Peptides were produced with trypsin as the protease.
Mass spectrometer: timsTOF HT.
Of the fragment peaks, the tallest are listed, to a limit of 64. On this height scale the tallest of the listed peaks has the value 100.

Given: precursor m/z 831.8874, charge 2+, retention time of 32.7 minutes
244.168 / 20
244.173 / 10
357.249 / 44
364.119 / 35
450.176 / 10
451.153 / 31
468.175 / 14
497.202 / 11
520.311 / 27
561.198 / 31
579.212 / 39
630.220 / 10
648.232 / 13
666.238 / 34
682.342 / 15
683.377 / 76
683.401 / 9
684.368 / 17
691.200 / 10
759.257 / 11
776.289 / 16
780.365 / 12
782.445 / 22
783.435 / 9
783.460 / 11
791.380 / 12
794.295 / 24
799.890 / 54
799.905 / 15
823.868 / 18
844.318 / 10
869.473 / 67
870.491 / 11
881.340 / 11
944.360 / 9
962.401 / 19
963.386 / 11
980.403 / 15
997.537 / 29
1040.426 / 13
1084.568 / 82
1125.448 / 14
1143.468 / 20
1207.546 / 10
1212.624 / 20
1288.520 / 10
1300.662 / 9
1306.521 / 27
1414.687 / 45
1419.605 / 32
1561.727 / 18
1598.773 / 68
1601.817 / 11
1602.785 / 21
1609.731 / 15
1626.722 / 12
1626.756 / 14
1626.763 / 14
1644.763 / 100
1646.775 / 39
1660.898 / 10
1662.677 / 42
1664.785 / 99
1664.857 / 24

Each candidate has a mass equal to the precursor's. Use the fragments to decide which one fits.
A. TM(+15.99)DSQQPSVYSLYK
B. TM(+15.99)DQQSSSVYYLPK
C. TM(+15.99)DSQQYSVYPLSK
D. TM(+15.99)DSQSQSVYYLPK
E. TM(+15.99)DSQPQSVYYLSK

It's D: TM(+15.99)DSQSQSVYYLPK. A count of matched b and y ions gives 7 for A, 15 for B, 7 for C, 21 for D and 7 for E.

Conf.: confident
Assigned peaks: 244.17 -> y2, 357.25 -> y3, 364.12 -> b3, 451.15 -> b4, 520.31 -> y4, 561.20 -> b5-H2O, 579.21 -> b5, 648.23 -> b6-H2O, 666.24 -> b6, 683.38 -> y5, 776.29 -> b7-H2O, 782.45 -> y6, 794.30 -> b7, 799.89 -> prec-CH4SO^2+, 869.47 -> y7, 881.34 -> b8, 962.40 -> b9-H2O, 963.39 -> b9-NH3, 980.40 -> b9, 997.54 -> y8, 1084.57 -> y9, 1125.45 -> b10-H2O, 1143.47 -> b10, 1212.62 -> y10, 1288.52 -> b11-H2O, 1306.52 -> b11, 1414.69 -> y12, 1419.61 -> b12, 1561.73 -> y13